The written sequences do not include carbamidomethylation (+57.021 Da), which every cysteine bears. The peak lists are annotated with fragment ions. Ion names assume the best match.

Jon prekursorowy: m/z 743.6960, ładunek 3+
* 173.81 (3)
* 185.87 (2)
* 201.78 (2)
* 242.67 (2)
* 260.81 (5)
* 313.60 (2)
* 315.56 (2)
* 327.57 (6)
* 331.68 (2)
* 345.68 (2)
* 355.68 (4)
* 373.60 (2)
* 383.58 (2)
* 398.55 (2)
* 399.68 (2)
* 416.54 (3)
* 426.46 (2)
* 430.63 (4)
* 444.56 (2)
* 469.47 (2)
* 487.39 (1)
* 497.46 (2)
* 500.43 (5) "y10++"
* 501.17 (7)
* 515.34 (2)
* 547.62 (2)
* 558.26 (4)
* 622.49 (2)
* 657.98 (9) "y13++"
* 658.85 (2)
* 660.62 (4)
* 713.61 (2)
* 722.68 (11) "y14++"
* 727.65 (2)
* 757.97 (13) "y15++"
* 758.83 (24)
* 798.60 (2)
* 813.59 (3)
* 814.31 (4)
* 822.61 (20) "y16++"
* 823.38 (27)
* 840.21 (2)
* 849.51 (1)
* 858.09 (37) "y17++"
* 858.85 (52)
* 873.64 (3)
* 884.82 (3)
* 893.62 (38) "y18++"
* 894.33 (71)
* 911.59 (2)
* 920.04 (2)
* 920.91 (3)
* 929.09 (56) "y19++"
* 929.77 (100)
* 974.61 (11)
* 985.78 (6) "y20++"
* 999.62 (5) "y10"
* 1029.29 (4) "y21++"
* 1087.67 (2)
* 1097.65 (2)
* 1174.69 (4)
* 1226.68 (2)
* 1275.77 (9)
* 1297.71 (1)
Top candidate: GDSIAAAEAEAEDALAAAGDRVR, firm, 99%
Mods: none; Chemical formula: C90H149N29O37; Precursor mass error: -0.3 ppm; Explained intensity: 33%; Bonds covered: 10 of 22; Neutral mass: 2228.066 Da; Order not fixed by the main ion series: G1-D2, A11-D13, A14-R23

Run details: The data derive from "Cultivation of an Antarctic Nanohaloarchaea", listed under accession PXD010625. Sample details: run type: fraction series; organism: Candidatus Nanohaloarchaeum antarcticus with Halorubrum lacusprofundi (enrichment co-culture); material: cells (whole cell protein extract); extract: SDS-PAGE gel slice, in-gel trypsin digest; fraction: gel slice 52-95 kDa. Proteolysis was carried out with trypsin. The instrument was Orbitrap Fusion Lumos. Fragment tolerance: 0.5 m/z.